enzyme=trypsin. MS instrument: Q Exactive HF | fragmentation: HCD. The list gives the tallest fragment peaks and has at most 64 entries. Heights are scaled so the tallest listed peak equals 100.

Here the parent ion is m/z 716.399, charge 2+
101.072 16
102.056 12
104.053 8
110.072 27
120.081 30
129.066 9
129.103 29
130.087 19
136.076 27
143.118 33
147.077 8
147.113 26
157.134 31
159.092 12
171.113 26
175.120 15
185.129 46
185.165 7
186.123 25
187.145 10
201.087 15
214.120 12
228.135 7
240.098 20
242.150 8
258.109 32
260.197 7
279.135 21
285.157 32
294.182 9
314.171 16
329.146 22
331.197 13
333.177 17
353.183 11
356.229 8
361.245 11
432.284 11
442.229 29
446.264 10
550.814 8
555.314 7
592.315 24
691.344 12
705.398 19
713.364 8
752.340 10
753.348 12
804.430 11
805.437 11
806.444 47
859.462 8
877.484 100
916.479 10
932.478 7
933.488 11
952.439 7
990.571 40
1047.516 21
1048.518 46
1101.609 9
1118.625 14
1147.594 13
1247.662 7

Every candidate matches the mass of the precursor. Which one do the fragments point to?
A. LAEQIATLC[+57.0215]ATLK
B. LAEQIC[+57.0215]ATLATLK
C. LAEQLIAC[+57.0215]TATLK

Select A (LAEQIATLC[+57.0215]ATLK). How many b and y ions does each candidate match? 15 for A, 12 for B and 12 for C.

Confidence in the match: confident
Marked peaks:
101.072,imm Q
102.056,imm E
129.103,y1-H2O+
130.087,y1-NH3+
147.113,y1+
157.134,a2+
185.129,b2+
201.087,AE internal
240.098,EQ-H2O internal
242.150,QI internal
258.109,EQ internal
260.197,y2+
314.171,b3+
329.146,AEQ internal
361.245,y3+
432.284,y4+
442.229,b4+
550.814,y10-H2O++
555.314,b5+
592.315,y5+
705.398,y6+
806.444,y7+
859.462,y8-H2O+
877.484,y8+
990.571,y9+
1101.609,y10-NH3+
1118.625,y10+
1247.662,y11+
Looks chimeric with: GLNVDQLNMLGEK (2+), giving b2+ 171.113, b3+ 285.157, y3+ 333.177, y4+ 446.264, y6+ 691.344, y7+ 804.430, y9+ 1047.516